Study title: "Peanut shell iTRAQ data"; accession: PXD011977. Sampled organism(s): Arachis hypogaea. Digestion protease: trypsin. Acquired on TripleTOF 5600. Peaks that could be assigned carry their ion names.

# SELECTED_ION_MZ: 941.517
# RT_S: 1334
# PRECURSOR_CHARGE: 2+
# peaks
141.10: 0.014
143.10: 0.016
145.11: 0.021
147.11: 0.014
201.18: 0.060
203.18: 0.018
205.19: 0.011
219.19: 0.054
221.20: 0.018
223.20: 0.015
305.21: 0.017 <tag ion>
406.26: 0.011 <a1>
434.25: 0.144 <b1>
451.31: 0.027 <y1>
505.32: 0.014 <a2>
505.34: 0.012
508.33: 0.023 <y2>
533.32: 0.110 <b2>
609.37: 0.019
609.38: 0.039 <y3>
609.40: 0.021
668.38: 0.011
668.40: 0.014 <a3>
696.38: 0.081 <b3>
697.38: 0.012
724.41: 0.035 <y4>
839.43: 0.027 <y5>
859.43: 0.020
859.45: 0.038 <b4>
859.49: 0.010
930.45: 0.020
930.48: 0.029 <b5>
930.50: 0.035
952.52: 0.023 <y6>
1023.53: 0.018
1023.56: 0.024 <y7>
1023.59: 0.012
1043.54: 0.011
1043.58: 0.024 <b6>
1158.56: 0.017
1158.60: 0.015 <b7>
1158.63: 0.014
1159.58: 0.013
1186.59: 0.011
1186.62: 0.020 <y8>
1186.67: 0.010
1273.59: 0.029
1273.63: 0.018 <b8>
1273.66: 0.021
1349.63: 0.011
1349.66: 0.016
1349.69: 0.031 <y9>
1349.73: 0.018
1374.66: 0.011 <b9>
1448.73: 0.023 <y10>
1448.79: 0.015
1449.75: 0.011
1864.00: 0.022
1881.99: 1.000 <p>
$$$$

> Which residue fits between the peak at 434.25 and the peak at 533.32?
They sit 99.07 apart, and that matches valine (V) (residue mass 99.07).

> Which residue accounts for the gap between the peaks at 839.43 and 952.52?
Peak-to-peak difference 113.09; matches leucine or isoleucine (L/I), residue mass 113.08.

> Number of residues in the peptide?
11 residues long.

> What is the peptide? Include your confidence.
[iTRAQ8plex]-EVYYALDDTGK[iTRAQ8plex]
Assignment confidence: 99%
Alternatives: n/a

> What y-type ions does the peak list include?
y1, y2, y3, y4, y5, y6, y7, y8, y9 and y10.

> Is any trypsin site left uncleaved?
No, none.